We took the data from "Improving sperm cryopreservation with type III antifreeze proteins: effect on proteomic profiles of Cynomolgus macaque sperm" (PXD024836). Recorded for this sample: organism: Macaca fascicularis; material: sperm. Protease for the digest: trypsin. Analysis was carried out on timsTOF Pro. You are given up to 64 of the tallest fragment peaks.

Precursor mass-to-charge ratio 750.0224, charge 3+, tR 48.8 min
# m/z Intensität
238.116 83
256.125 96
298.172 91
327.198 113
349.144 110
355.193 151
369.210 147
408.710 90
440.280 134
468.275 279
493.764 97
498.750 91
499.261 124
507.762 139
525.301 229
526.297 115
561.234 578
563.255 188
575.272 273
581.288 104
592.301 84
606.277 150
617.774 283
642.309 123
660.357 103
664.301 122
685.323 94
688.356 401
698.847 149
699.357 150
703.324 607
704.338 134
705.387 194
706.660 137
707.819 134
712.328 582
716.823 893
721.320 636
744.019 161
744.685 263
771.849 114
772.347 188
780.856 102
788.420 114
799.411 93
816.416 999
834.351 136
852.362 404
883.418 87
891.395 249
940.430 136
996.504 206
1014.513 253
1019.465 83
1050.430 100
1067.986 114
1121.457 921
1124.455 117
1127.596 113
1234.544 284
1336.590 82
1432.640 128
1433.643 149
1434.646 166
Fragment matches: 563.255 (y4+), 664.301 (y5+ +T), 721.320 (y6+ +G), 852.362 (y7+ +M), 1050.430 (y9+ +T[Dehydrated]D), 1121.457 (y10+ +A), 561.234 (y10++), 1234.544 (y11+ +L), 617.774 (y11++), 1432.640 (y13+ +PT), 716.823 (y13++), 780.856 (y14++ +Q), 940.430 (y17++ +VGY), 1019.465 (y19++ +SA), 1067.986 (y20++ +P), 712.328 (y20+++), 298.172 (b3+ +IPS), 369.210 (b4+ +A), 468.275 (b5+ +V), 525.301 (b6+ +G), 688.356 (b7+ +Y), 816.416 (b8+ +Q), 1014.513 (b10+ +PT), 1127.596 (b11+ +L), 834.351 (y7-H2O+), 707.819 (y13-H2O++), 771.849 (y14-H2O++), 772.347 (y14-NH3++), 996.504 (b10-H2O+), 440.280 (a5+), 788.420 (a8+), 744.019 (precursor-H2O+++), 238.116 (PSA-H2O internal), 256.125 (PSA internal), 355.193 (PSAV internal), 575.272 (PSAVGY internal), 581.288 (PTLAT[Dehydrated]D internal), 1433.643 (y13+ isotope), 1434.646 (y13+ 2nd isotope)
Best candidate: IPSAVGYQPTLAT[Dehydrated]DMGTMQER
Confidence: possible, 50%
Other contenders: IPSAVGYQPTLATD[Dehydrated]MGTMQER (unlikely, 35%)
Precursor neutral mass: 2247.045 Da